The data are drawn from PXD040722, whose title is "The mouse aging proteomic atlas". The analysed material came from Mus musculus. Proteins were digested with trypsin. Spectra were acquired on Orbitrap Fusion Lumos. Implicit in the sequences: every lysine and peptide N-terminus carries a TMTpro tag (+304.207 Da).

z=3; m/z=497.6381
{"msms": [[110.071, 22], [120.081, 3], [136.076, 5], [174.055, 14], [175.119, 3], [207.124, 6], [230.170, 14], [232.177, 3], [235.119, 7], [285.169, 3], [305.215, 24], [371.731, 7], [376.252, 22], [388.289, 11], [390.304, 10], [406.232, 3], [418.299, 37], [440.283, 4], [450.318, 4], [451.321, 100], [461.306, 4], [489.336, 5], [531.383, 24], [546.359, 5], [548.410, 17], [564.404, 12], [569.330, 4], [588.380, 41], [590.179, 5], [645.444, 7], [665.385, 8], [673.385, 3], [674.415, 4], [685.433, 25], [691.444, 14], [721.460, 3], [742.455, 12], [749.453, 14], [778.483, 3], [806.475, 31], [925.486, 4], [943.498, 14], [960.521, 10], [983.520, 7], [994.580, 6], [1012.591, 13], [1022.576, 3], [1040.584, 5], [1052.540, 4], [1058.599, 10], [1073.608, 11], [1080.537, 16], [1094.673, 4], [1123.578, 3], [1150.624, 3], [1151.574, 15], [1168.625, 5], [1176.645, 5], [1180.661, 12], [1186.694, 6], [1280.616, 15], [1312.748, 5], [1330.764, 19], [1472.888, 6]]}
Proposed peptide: LIW(+31.99)GPHK (prob. 90%)
Modified residues: dioxidation on W3
Molecular formula: C58[13C]14H113N13[15N]4O16
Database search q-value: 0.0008
Source protein: Protein transport protein Sec31A (Sec31a, Q3UPL0)
Species: Mus musculus
Measured neutral mass: 1489.892 Da
Residues whose order the peaks leave open: none
Ions assigned: 451.32 y1 | 588.38 y2 | 685.43 y3 | 742.46 y4 | 371.73 y4^2 | 960.52 y5 | 1073.61 y6 | 418.30 b1 | 531.38 b2 | 749.45 b3 | 806.48 b4 | 1040.58 b6 | 943.50 y5-NH3 | 1022.58 b6-H2O | 390.30 a1 | 721.46 a3 | 778.48 a4 | 1012.59 a6 | 207.12 int. PH-CO | 235.12 int. PH | 110.07 immonium H | 305.22 intact tag